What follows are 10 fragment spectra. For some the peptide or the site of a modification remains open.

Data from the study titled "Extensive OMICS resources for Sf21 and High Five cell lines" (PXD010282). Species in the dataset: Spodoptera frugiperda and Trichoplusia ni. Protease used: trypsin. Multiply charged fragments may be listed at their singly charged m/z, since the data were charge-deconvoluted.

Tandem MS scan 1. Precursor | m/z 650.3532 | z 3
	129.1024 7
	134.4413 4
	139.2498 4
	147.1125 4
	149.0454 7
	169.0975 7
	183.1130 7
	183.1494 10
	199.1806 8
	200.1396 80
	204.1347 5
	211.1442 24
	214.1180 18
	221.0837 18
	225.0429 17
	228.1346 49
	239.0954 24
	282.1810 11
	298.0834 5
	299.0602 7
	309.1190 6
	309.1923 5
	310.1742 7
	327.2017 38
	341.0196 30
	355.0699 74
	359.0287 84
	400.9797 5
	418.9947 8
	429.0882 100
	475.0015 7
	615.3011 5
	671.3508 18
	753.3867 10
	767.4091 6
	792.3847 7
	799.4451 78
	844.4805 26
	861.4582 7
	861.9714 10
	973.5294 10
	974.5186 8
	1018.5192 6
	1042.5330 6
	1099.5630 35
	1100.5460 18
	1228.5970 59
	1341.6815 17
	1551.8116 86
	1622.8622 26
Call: NLVAPLIEGGADPNIRN[Deamidated]GK 0.90; or NLVAPLIEGGADPN[Deamidated]IRNGK 0.10
The doubt is over which residue is modified.
Explained intensity: 52%
Backbone bonds with an ion: 10 of 18
Stretches of unproven order: N1-L2, P5-L6, G10-D12, P13-N17
Peaks accounted for (top candidate):
147.1125,y1 +K
204.1347,y2 +G
799.4451,y7
1042.5330,y10 +GAD
1099.5630,y11 +G
1228.5970,y12 +E
1341.6815,y13 +I
671.3508,y13(2+)
1551.8116,y15 +PL
1622.8622,y16 +A
861.4582,y17(2+) +V
228.1346,b2 +NL
327.2017,b3 +V
129.1024,y1-H2O
767.4091,y15-H2O(2+)
309.1923,b3-H2O
310.1742,b3-NH3
200.1396,a2
169.0975,internal AP
183.1494,internal PL-CO
211.1442,internal PL
282.1810,internal APL

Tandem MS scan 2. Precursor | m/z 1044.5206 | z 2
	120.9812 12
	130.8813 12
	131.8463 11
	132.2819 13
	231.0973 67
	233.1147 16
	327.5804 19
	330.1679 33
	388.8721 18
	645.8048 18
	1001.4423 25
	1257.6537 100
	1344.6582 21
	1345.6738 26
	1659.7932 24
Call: TEVVDQASPGAAVTVDDVWK at M+1 0.60
Peaks accounted for:
1257.6537,y12
1344.6582,y13 +S
231.0973,b2 +TE
330.1679,b3 +V

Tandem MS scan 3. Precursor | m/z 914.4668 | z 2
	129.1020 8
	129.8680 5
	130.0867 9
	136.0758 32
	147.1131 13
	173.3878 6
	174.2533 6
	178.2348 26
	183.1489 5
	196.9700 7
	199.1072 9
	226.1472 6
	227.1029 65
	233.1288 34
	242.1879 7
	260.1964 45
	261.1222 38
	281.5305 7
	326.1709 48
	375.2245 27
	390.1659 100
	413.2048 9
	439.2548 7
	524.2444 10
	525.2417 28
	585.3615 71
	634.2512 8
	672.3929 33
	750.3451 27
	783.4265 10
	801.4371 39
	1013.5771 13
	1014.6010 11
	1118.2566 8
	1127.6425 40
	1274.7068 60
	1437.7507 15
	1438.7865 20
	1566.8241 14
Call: YPEYFNVIESPIDLK at M+1 0.99
Explained intensity: 83%
Backbone bonds with an ion: 11 of 14
Stretches of unproven order: Y1-P2, V7-I8, P11-I12
Peaks accounted for:
147.1131,y1 +K
260.1964,y2 +L
375.2245,y3 +D
585.3615,y5 +PI
672.3929,y6 +S
801.4371,y7 +E
1013.5771,y9 +VI
1127.6425,y10 +N
1274.7068,y11 +F
1437.7507,y12 +Y
1566.8241,y13 +E
261.1222,b2 +YP
390.1659,b3 +E
129.1020,y1-H2O
130.0867,y1-NH3
242.1879,y2-H2O
783.4265,y7-H2O
233.1288,a2
199.1072,internal PE-CO
227.1029,internal PE
326.1709,internal PID
413.2048,internal SPID
439.2548,internal PIDL
750.3451,internal PEYFNV
136.0758,Imm-Y

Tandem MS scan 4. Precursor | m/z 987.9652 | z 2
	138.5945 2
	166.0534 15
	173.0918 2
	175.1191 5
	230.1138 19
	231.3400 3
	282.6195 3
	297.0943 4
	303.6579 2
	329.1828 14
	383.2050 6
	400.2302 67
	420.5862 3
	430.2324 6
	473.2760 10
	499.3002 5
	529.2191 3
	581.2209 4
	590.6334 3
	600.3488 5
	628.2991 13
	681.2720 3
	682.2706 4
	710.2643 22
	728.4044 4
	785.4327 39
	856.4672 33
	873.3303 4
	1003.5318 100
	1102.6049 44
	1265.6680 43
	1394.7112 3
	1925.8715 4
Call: TQVTC[Trioxidation]EYVFAGGATVPQR 0.90
Explained intensity: 86%
Backbone bonds with an ion: 14 of 17
Stretches of unproven order: T1-Q2, G12-A13, P16-Q17
Peaks accounted for:
175.1191,y1 +R
400.2302,y3 +PQ
499.3002,y4 +V
600.3488,y5 +T
728.4044,y7 +GA
785.4327,y8 +G
856.4672,y9 +A
1003.5318,y10 +F
1102.6049,y11 +V
1265.6680,y12 +Y
1394.7112,y13 +E
230.1138,b2 +TQ
329.1828,b3 +V
430.2324,b4 +T
581.2209,b5 +C[Trioxidation]
710.2643,b6 +E
873.3303,b7 +Y
383.2050,y3-NH3
682.2706,a6
173.0918,internal AT

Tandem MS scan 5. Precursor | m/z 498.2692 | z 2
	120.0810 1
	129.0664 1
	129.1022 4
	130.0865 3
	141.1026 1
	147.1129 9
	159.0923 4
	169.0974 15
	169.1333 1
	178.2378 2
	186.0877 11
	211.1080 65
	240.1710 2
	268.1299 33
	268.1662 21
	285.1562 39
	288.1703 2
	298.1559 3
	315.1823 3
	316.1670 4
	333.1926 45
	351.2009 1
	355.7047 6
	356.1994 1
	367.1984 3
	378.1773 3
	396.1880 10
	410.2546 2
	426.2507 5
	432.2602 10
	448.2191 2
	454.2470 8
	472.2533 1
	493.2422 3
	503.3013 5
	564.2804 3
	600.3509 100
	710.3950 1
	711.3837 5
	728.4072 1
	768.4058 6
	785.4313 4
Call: LN[Ammonia-loss]GQPAVWK 0.75
Peaks accounted for:
147.1129,y1 +K
333.1926,y2 +W
432.2602,y3 +V
503.3013,y4 +A
600.3509,y5 +P
728.4072,y6 +Q
785.4313,y7 +G
211.1080,b2 +LN[Ammonia-loss]
268.1299,b3 +G
396.1880,b4 +Q
493.2422,b5 +P
564.2804,b6 +A
129.1022,y1-H2O
130.0865,y1-NH3
315.1823,y2-H2O
316.1670,y2-NH3
711.3837,y6-NH3
356.1994,y6-NH3(2+)
768.4058,y7-NH3
378.1773,b4-H2O
141.1026,internal PA-CO
169.0974,internal PA
186.0877,internal GQ
268.1662,internal PAV
454.2470,internal PAVW
159.0923,Imm-W

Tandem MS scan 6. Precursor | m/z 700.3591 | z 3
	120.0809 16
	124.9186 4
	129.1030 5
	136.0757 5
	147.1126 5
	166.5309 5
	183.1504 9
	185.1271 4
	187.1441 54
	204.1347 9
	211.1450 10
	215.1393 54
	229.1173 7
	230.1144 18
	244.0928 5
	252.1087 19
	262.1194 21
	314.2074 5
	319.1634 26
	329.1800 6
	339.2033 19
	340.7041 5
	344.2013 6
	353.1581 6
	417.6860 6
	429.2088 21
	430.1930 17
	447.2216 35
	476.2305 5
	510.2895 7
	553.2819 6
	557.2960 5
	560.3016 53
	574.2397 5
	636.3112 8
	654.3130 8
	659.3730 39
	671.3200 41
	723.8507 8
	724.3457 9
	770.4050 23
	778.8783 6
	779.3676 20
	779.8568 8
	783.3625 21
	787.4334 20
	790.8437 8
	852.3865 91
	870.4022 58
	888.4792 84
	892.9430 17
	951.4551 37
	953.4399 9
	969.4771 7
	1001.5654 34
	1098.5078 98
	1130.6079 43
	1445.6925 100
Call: NHTLSTESVEITQVIQN[Deamidated]GK 0.98
Explained intensity: 72%
Backbone bonds with an ion: 16 of 18
Stretches of unproven order: N1-H2, L4-S5
Peaks accounted for:
147.1126,y1 +K
204.1347,y2 +G
319.1634,y3 +N[Deamidated]
447.2216,y4 +Q
560.3016,y5 +I
659.3730,y6 +V
787.4334,y7 +Q
888.4792,y8 +T
1001.5654,y9 +I
1130.6079,y10 +E
252.1087,b2 +NH
353.1581,b3 +T
553.2819,b5 +LS
654.3130,b6 +T
783.3625,b7 +E
870.4022,b8 +S
969.4771,b9 +V
1098.5078,b10 +E
129.1030,y1-H2O
429.2088,y4-H2O
430.1930,y4-NH3
770.4050,y7-NH3
557.2960,y10-NH3(2+)
636.3112,b6-H2O
852.3865,b8-H2O
951.4551,b9-H2O
476.2305,b9-H2O(2+)
187.1441,internal TL-CO
215.1393,internal TL
229.1173,internal VE
230.1144,internal TQ
244.0928,internal QN[Deamidated]
329.1800,internal TQV

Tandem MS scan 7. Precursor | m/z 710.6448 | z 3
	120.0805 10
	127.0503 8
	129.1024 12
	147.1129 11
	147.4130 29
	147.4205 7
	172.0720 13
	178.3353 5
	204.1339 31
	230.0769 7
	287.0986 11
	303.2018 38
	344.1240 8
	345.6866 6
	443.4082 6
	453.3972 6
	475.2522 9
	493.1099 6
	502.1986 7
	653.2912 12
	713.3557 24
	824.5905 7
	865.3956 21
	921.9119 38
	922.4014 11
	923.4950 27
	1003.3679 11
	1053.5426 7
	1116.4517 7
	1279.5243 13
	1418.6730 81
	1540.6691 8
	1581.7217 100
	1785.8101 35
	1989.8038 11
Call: GGGDGGFYLNNRDDTDGDVGK at M+1 0.99
Explained intensity: 65%
Backbone bonds with an ion: 10 of 20
Stretches of unproven order: G6-F7, N10-D16, G17-D18
Peaks accounted for:
147.1129,y1 +K
204.1339,y2 +G
303.2018,y3 +V
475.2522,y5 +GD
653.2912,y12(2+)
1418.6730,y13 +L
1581.7217,y14 +Y
1785.8101,y16 +GF
921.9119,y17(2+) +G
172.0720,b3 +GGG
287.0986,b4 +D
344.1240,b5 +G
129.1024,y1-H2O
230.0769,internal GGD
120.0805,Imm-F

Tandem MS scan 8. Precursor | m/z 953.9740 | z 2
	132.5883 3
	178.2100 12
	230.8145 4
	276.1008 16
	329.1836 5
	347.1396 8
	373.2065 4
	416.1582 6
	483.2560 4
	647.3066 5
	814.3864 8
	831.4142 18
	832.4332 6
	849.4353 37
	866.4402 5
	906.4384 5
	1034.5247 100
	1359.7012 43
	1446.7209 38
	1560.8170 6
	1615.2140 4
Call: AM[Oxidation]GALSPLDPASYSRPEK at M+1 0.90
Explained intensity: 66%
Backbone bonds with an ion: 7 of 17
Stretches of unproven order: A1-G3, P7-D9, P10-A11, S12-R15, P16-K18
Peaks accounted for:
373.2065,y3 +PEK
866.4402,y7
1034.5247,y9 +PA
1359.7012,y12 +PLD
1446.7209,y13 +S
276.1008,b3 +AM[Oxidation]G
347.1396,b4 +A
483.2560,b6-CH4SO
329.1836,internal GALS

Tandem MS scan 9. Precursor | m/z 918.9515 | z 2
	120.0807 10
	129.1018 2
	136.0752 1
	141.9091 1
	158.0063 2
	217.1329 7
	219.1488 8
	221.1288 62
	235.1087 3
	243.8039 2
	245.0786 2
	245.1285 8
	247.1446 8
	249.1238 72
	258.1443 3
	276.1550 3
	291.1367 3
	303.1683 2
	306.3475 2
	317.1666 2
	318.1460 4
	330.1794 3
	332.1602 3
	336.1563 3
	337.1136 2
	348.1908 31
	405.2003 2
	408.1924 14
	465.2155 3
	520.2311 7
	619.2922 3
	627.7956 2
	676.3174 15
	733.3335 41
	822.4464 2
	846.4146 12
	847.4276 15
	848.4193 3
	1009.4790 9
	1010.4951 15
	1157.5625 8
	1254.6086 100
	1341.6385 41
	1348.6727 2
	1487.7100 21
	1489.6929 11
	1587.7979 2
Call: TFVFSPFYLGGVDEEK at M+2 0.99
Explained intensity: 60%
Backbone bonds with an ion: 10 of 15
Stretches of unproven order: T1-F2, F4-F7, E15-K16
Peaks accounted for:
276.1550,y2 +EK
405.2003,y3 +E
520.2311,y4 +D
619.2922,y5 +V
676.3174,y6 +G
733.3335,y7 +G
846.4146,y8 +L
1009.4790,y9 +Y
1487.7100,y13
249.1238,b2 +TF
348.1908,b3 +V
129.1018,y1-H2O
258.1443,y2-H2O
330.1794,b3-H2O
221.1288,a2
217.1329,internal PF-CO
219.1488,internal FV-CO
235.1087,internal FS
245.0786,internal DE
245.1285,internal PF
247.1446,internal FV
332.1602,internal FSP
408.1924,internal PFY
120.0807,Imm-F
136.0752,Imm-Y

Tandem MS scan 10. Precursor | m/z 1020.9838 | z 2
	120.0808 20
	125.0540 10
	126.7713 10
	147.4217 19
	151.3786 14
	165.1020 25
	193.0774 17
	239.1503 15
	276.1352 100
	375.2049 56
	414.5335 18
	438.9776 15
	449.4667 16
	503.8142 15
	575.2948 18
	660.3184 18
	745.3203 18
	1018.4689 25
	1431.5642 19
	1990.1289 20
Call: FQVYAENGITEQTGEEPK at M+1 0.60
Peaks accounted for:
660.3184,y6
1018.4689,y9 +TEQ
276.1352,b2 +FQ
375.2049,b3 +V
120.0808,Imm-F